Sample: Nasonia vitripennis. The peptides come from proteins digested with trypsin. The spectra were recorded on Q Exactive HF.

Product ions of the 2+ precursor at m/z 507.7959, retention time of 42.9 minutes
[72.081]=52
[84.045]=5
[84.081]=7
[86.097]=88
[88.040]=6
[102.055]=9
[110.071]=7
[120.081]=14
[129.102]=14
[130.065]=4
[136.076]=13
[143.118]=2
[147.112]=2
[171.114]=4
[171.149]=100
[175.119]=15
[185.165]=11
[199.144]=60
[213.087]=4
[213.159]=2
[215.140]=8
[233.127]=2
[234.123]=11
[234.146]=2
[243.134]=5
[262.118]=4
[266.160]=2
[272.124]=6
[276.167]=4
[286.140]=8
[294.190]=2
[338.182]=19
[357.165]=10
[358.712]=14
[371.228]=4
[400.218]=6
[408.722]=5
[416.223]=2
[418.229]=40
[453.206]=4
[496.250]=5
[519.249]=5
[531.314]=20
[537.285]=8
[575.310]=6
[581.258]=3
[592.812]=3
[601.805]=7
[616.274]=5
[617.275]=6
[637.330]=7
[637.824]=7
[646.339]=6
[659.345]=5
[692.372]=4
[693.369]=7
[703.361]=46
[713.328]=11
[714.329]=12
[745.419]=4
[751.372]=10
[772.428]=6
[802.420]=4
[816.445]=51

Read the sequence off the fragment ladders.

Precursor at m/z 507.7959 and 2+, hence neutral mass 1013.577 Da.

The y series goes from the C-terminus, and its starting value is water plus a proton (19.018):
y1 147.112: +128.094 = K
y2 234.146: +87.034 = S
y4 418.229: +184.083 = maybe P + S; order not shown
y5 531.314: +113.085 = L/I
y6 646.339: +115.025 = D
y7 703.361: +57.022 = G
y8 816.445: +113.084 = L/I
From the final y ion to the whole peptide (MH+): 198.14 = a gap consistent with V + V

These singly charged ions give only part of the sequence: [gap 198.14]LGDL[gap 184.083]SK. L = Leu or Ile.

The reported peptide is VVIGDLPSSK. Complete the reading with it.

VV weighs 198.137, for the gap of 198.14.
PS weighs 184.085, for the gap of 184.083.
Calculated mass 1013.576 Da; observed 1013.577 Da.

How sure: very strong, 99%
Explained peaks: 72.08 (immonium V) | 84.08 (immonium K-NH3) | 86.10 (immonium L/I) | 88.04 (immonium D) | 129.10 (y1-H2O+) | 143.12 (int(IG-CO)) | 147.11 (y1+) | 171.11 (int(IG)) | 171.15 (a2+) | 185.17 (int(VI-CO)) | 199.14 (b2+) | 213.16 (int(VI)) | 234.15 (y2+) | 266.16 (y5++) | 272.12 (int(PSS)) | 286.14 (int(IGD)) | 400.22 (y4-H2O+) | 408.72 (y8++) | 418.23 (y4+) | 531.31 (y5+) | 646.34 (y6+) | 703.36 (y7+) | 816.45 (y8+)